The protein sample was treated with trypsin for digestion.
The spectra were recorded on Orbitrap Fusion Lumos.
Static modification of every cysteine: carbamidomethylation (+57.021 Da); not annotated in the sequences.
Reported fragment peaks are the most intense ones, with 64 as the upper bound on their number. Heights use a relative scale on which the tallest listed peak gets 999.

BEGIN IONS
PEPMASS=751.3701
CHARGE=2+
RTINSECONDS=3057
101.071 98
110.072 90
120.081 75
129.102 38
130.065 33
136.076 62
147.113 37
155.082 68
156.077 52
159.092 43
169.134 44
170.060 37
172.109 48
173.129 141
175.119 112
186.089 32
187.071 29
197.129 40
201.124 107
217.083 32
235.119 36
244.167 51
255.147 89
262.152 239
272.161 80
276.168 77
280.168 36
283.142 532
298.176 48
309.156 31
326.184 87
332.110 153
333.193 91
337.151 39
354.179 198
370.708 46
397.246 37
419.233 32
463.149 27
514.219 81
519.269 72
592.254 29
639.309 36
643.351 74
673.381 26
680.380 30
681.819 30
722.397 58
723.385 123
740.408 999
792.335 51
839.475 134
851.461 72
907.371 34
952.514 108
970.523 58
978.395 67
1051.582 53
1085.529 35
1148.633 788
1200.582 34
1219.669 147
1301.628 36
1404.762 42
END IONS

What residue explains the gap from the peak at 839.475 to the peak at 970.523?
Taking the difference yields 131.048, in agreement with methionine (M), residue mass 131.040.

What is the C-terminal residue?
It is arginine (R).

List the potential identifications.
#1 SITDDMVPPGSNIR | 99%

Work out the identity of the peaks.
a2 (173.13), y1 (175.12), b2 (201.12), internal TDD (332.11), y7(2+) (370.71), internal TDDM (463.15), b5-H2O (514.22), y6 (643.35), y7-H2O (722.40), y7-NH3 (723.39), y7 (740.41), y8 (839.48), y9-H2O (952.51), y9 (970.52), y10 (1085.53), y11 (1200.58), y12 (1301.63)

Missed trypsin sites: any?
It has none.

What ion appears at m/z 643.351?
m/z 643.351 represents y6, namely the last 6 residues (PGSNIR), charge 1+.